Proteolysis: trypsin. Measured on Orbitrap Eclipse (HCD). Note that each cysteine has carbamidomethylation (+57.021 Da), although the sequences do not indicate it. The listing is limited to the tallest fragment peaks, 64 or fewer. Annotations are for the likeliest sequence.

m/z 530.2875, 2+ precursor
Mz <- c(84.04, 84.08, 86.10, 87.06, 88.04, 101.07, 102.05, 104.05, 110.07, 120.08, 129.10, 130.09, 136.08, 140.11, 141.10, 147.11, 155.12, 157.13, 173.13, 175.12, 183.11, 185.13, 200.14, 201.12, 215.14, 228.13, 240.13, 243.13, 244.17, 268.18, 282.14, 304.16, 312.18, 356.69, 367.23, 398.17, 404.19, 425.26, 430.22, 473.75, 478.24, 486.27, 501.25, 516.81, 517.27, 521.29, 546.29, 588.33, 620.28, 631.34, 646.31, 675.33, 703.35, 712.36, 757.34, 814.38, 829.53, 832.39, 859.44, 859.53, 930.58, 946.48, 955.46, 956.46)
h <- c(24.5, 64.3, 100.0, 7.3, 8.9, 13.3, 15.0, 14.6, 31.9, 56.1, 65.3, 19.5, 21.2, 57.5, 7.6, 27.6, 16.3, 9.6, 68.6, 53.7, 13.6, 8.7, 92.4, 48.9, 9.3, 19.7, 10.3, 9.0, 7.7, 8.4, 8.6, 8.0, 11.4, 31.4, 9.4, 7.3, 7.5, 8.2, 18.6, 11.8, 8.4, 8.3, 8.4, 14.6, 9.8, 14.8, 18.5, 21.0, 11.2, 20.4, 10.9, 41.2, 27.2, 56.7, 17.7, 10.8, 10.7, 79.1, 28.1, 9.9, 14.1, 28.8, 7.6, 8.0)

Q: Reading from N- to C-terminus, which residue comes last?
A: It is arginine (R).

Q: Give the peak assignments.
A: y1 = 175.12 | y2 = 304.16 | y4 = 546.29 | y5 = 675.33 | y6 = 859.44 | y7 = 946.48 | y7(2+) = 473.75 | b2 = 201.12 | b2-H2O = 183.11 | b3-H2O = 367.23 | a2 = 173.13 | p-H2O(2+) = 521.29 | immonium E-H2O = 84.04 | immonium L/I = 86.10 | immonium E = 102.05

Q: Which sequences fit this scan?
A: LSK(+56.03)EEIER
Conf.: strong
Close rivals: n/a

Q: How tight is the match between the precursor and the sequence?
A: The m/z should be 530.2877 in theory, so the error is -0.3 ppm.

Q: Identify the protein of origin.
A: Heat shock 70 kDa protein 1-like (HSPA1L, P34931, Homo sapiens), residues 512 to 519; the same sequence is also encoded elsewhere (other genes: 1).

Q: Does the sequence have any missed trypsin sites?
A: Missed sites: 0.